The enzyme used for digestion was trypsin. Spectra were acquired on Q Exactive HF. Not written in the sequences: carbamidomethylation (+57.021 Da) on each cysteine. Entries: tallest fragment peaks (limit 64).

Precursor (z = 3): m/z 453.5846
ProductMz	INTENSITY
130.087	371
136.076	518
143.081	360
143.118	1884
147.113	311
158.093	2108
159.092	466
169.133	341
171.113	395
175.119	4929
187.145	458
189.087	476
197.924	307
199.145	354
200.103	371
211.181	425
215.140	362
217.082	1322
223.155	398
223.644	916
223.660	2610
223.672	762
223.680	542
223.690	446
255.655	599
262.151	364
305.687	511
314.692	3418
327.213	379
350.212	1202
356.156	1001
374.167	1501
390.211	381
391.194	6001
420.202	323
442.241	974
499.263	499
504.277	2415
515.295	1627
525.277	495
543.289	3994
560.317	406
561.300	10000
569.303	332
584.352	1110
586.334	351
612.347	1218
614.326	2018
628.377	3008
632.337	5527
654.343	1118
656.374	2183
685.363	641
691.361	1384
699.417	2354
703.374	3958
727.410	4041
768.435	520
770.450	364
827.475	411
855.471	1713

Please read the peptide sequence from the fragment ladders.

The precursor at m/z 453.5846, charge 3+, has a neutral mass of 1357.732 Da.

For the y series, read from the C-terminus and start from water plus a proton (19.018):
y1 175.119: +156.101 = R
y3 391.194: +216.075 = possibly D + T, or E + S
y4 504.277: +113.083 = L/I
y5 561.300: +57.023 = G
y6 632.337: +71.037 = A
y7 703.374: +71.037 = A
Taking the last y ion from MH+ leaves 655.37 = a stretch that the mass alone does not identify

Starting from a proton (1.007), the b series reads from the N-terminus:
b2 171.113: +170.106 = possibly A + V, or G + L/I
b3 327.213: +156.100 = R
b4 442.241: +115.028 = D
b5 543.289: +101.048 = T
b6 656.374: +113.085 = L/I
b7 727.410: +71.036 = A
b ion 855.471: +128.061 = possibly Q, or A + G

Partial sequence: (170.106 Da)RDTLAAGL(216.075 Da)R. L is written for L/I.

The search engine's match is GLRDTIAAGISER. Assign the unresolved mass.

170.106: GL, 170.106 by calculation
216.075: SE, 216.075 by calculation
The peptide's calculated mass is 1357.731 Da.

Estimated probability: 99%
Explained peaks:
int AA 143.08
a(2) 143.12
y(1)-NH3 158.09
b(2) 171.11
y(1) 175.12
int TI-CO 187.15
int DT-CO 189.09
int AAG 200.10
int TI 215.14
int DT 217.08
b(3) 327.21
y(3)-NH3 374.17
y(3) 391.19
b(4) 442.24
y(4) 504.28
a(5) 515.30
b(5)-H2O 525.28
b(5) 543.29
y(5) 561.30
y(6)-H2O 614.33
a(6) 628.38
y(6) 632.34
b(6) 656.37
y(7)-H2O 685.36
a(7) 699.42
y(7) 703.37
b(7) 727.41
a(9) 827.48
b(9) 855.47